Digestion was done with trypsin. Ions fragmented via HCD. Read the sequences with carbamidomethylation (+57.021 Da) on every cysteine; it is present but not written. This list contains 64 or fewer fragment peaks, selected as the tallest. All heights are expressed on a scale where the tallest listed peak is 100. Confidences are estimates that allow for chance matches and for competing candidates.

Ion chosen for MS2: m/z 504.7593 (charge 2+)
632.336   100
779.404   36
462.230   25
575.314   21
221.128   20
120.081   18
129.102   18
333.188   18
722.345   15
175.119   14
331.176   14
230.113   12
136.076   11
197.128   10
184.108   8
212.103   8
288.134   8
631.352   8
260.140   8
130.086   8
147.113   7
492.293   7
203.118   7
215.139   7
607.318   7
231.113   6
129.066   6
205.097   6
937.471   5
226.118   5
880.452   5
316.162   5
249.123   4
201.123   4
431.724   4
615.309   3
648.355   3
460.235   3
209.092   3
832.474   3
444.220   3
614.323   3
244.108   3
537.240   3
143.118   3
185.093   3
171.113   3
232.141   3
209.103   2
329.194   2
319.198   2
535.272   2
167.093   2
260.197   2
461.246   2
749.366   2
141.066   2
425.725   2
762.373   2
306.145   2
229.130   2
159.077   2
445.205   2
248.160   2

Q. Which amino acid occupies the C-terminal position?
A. R, that is, arginine.

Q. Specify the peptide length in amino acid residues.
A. It contains 10 residues.

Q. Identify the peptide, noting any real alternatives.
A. AGTFGLQ(deam)SAR - very strong

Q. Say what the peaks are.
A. 632.336 = y6, 779.404 = y7, 462.230 = y4, 575.314 = y5, 221.128 = TF-CO internal, 120.081 = imm F, 333.188 = y3, 175.119 = y1, 230.113 = b3, 212.103 = b3-H2O, 288.134 = GTF-H2O internal, 231.113 = TF-H2O internal, 129.066 = b2, 205.097 = FG internal, 937.471 = y9, 880.452 = y8, 316.162 = y3-NH3, 249.123 = TF internal, 431.724 = y8-H2O++, 615.309 = y6-NH3, 460.235 = y9-H2O++, 444.220 = y4-H2O, 614.323 = y6-H2O, 143.118 = GL-CO internal, 171.113 = GL internal, 141.066 = GT-H2O internal, 762.373 = y7-NH3, 306.145 = GTF internal, 229.130 = y2-NH3, 159.077 = GT internal, 445.205 = y4-NH3

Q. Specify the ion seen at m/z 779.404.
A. The peak at m/z 779.404 is the ion y7, which here means the last 7 residues (FGLQSAR), charge 1+.

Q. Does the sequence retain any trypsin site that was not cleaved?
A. Missed sites: 0.

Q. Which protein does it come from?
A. Laminin subunit alpha-2 (LAMA2, P24043), residues 953 to 962.